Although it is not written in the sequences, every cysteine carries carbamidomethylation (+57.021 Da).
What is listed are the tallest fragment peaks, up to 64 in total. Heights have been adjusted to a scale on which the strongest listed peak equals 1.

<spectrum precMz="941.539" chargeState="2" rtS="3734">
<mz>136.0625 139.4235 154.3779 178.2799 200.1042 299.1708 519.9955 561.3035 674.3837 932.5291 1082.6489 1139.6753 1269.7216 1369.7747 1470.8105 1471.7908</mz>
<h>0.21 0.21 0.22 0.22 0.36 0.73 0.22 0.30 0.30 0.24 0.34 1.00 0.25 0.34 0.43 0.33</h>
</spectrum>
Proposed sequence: QAVLTTEGPVLVLAGAGTGK
Probability: 0.90
Monoisotopic mass: 1881.0571 Da | Bond coverage: 8 of 19
Annotation: 200.1042 is b2 | 299.1708 is b3 | 561.3035 is y7 | 674.3837 is y8 | 932.5291 is precursor-H2O++ | 1082.6489 is y12 | 1139.6753 is y13 | 1369.7747 is y15 | 1470.8105 is y16

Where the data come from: The sample material stems from Brucella abortus. Sample details: strain: 104-M; material: cells. The digest was prepared with trypsin. MS/MS acquired on Q Exactive.